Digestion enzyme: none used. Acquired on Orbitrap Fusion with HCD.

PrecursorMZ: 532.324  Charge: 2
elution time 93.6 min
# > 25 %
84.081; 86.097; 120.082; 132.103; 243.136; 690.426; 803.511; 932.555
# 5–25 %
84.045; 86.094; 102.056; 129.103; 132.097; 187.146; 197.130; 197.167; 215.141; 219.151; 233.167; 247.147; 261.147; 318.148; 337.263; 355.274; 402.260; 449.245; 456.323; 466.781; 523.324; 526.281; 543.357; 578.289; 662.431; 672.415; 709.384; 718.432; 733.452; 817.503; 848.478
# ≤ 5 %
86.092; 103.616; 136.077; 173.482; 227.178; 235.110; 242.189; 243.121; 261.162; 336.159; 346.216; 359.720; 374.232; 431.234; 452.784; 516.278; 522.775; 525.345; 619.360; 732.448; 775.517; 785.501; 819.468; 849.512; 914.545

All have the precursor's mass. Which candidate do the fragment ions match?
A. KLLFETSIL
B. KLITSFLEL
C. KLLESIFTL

Answer: B, KLITSFLEL. b and y ions that find a matching peak: 7 for A, 13 for B and 6 for C.

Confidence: 99%
Explained peaks: immonium E-H2O at 84.045, immonium K-NH3 at 84.081, immonium L/I at 86.097, immonium E at 102.056, immonium F at 120.082, y1 at 132.103, internal IT-CO at 187.146, internal IT-H2O at 197.130, internal IT at 215.141, internal LI at 227.178, internal FL-CO at 233.167, internal SF at 235.110, b2 at 242.189, y2-H2O at 243.136, y2 at 261.147, internal FL at 261.162, internal TSF-H2O at 318.148, internal TSF at 336.159, b3-H2O at 337.263, b3 at 355.274, y3 at 374.232, b7++ at 402.260, internal ITSF at 449.245, b4 at 456.323, b8++ at 466.781, parent-H2O++ at 523.324, b5-H2O at 525.345, b5 at 543.357, a6 at 662.431, b6-H2O at 672.415, b6 at 690.426, y6 at 709.384, a7 at 775.517, b7-H2O at 785.501, b7 at 803.511, b8-H2O at 914.545, b8 at 932.555